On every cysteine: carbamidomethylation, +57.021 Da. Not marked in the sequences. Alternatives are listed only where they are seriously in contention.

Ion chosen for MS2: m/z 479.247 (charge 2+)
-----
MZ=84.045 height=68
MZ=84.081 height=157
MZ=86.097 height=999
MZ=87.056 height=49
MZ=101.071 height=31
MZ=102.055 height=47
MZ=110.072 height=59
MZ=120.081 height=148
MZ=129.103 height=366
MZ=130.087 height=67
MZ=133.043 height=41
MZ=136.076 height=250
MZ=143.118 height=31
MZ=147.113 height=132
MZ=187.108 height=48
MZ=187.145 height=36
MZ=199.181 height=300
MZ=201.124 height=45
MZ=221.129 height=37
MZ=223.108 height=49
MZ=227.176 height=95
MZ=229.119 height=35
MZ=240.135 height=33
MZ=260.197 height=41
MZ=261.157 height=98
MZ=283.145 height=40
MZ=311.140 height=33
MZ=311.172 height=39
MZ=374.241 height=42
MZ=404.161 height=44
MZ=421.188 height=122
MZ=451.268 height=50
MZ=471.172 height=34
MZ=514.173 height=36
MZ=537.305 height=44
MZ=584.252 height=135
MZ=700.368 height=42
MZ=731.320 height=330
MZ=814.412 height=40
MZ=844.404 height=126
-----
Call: ILFYCNK
Reliability: high, 99%
Mods: only the fixed ones; Elemental formula: C45H68N10O11S; Monoisotopic mass: 956.4790 Da; Intensity explained: 83%; Backbone bonds with an ion: 6 of 6; Residues the ladder does not order: none
Fragment ions:
-----
MZ=84.045 height=68 label=?
MZ=84.081 height=157 label=imm. K-NH3
MZ=86.097 height=999 label=imm. L/I
MZ=87.056 height=49 label=imm. N
MZ=101.071 height=31 label=?
MZ=102.055 height=47 label=?
MZ=110.072 height=59 label=?
MZ=120.081 height=148 label=imm. F
MZ=129.103 height=366 label=y1-H2O
MZ=130.087 height=67 label=y1-NH3
MZ=133.043 height=41 label=imm. C(cam)
MZ=136.076 height=250 label=imm. Y
MZ=143.118 height=31 label=?
MZ=147.113 height=132 label=y1
MZ=187.108 height=48 label=?
MZ=187.145 height=36 label=?
MZ=199.181 height=300 label=a2
MZ=201.124 height=45 label=?
MZ=221.129 height=37 label=?
MZ=223.108 height=49 label=?
MZ=227.176 height=95 label=b2
MZ=229.119 height=35 label=?
MZ=240.135 height=33 label=?
MZ=260.197 height=41 label=?
MZ=261.157 height=98 label=y2
MZ=283.145 height=40 label=internal-FY-CO
MZ=311.140 height=33 label=internal-FY
MZ=311.172 height=39 label=?
MZ=374.241 height=42 label=b3
MZ=404.161 height=44 label=y3-NH3
MZ=421.188 height=122 label=y3
MZ=451.268 height=50 label=?
MZ=471.172 height=34 label=internal-FYC
MZ=514.173 height=36 label=?
MZ=537.305 height=44 label=b4
MZ=584.252 height=135 label=y4
MZ=700.368 height=42 label=?
MZ=731.320 height=330 label=y5
MZ=814.412 height=40 label=?
MZ=844.404 height=126 label=y6
-----

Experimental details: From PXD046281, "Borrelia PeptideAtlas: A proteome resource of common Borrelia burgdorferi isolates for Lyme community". The sample was obtained from Borreliella burgdorferi. Experimental condition: run type: fraction series; strain: B31-5A4; extract: total proteome, high pH reversed-phase fractionation; fraction: fraction 13.